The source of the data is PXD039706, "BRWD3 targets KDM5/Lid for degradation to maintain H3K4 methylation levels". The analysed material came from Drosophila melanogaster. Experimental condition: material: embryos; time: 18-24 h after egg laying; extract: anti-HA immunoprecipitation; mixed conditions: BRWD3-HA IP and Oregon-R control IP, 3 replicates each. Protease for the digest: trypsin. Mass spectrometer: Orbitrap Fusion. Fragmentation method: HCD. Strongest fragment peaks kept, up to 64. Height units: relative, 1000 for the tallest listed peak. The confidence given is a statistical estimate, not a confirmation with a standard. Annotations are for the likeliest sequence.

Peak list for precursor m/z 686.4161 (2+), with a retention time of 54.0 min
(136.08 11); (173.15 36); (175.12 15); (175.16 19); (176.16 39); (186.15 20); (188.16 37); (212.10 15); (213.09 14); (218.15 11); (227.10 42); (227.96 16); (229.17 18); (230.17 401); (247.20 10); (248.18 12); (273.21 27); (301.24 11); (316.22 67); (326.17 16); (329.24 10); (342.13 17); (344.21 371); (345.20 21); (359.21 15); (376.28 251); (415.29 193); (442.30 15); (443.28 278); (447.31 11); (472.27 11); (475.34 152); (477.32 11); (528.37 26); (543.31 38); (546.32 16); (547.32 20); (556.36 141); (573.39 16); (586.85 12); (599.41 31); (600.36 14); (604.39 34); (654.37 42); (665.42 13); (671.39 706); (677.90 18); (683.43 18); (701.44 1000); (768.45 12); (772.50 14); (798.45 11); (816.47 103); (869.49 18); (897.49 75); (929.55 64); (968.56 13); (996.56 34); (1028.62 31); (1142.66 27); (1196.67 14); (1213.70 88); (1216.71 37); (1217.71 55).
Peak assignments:
internal-DP 213.09
internal-PE 227.10
whole tag 230.17
a(1) 316.22
internal-IDP 326.17
internal-DPE 342.13
b(1) 344.21
y(1) 376.28
a(2) 415.29
b(2) 443.28
y(2) 475.34
a(3) 528.37
b(3) 556.36
y(3) 604.39
b(4)-NH3 654.37
b(4) 671.39
p-NH3²⁺ 677.90
y(4)-H2O 683.43
y(4) 701.44
b(5) 768.45
y(5)-H2O 798.45
y(5) 816.47
a(6) 869.49
b(6) 897.49
y(6) 929.55
a(7) 968.56
b(7) 996.56
y(7) 1028.62
Call: [TMT6plex]-NVIDPEVK[TMT6plex] [almost certain]
Elemental formula: C56[13C]8H108N12[15N]2O18 | Precursor error: +0.1 ppm | Share of listed intensity explained: 84% | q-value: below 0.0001